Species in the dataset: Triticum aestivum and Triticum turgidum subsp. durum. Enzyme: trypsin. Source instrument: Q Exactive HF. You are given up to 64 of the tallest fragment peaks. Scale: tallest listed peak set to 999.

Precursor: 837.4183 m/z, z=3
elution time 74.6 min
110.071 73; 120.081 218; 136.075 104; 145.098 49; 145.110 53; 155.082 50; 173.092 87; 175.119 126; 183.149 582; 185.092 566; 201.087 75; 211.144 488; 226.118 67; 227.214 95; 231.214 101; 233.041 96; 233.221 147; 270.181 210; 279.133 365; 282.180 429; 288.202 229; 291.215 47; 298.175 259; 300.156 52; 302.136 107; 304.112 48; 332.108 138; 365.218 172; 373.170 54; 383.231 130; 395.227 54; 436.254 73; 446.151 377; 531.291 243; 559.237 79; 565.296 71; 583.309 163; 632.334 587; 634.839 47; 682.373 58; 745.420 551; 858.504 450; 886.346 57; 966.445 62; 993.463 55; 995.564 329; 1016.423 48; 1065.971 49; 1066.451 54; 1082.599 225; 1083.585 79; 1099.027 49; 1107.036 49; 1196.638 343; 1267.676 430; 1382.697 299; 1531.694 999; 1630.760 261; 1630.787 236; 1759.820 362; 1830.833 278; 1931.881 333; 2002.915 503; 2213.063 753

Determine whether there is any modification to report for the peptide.
Yes, it carries acetylation on the N-terminus and methylthio (MMTS) blocking on C11.

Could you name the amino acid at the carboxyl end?
Arginine, written R.

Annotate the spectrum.
175.119 → y1+
288.202 → y2+
531.291 → y5+
632.334 → y6+
745.420 → y7+
858.504 → y8+
995.564 → y9+
1082.599 → y10+
1196.638 → y11+
1267.676 → y12+
1382.697 → y13+
1531.694 → y14+
1630.760 → y15+
1759.820 → y16+
1830.833 → y17+
1931.881 → y18+
966.445 → y18++
2002.915 → y19+
2213.063 → y21+
1107.036 → y21++
185.092 → b2+
298.175 → b3+
395.227 → b4+
993.463 → y19-NH3++
270.181 → a3+
145.098 → internal-AT-CO
155.082 → internal-AT-H2O
173.092 → internal-AT
183.149 → internal-LP-CO
201.087 → internal-AE
211.144 → internal-LP
282.180 → internal-ALP
300.156 → internal-AEV
302.136 → internal-TAE
373.170 → internal-ATAE
583.309 → internal-PLATAE
110.071 → imm H

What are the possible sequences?
[Acetyl]-AALPLATAEVC[Methylthio]DANSHLITGGELR
Confidence in the match: high

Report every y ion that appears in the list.
y1, y2, y5, y6, y7, y8, y9, y10, y11, y12, y13, y14, y15, y16, y17, y18, y19 and y21.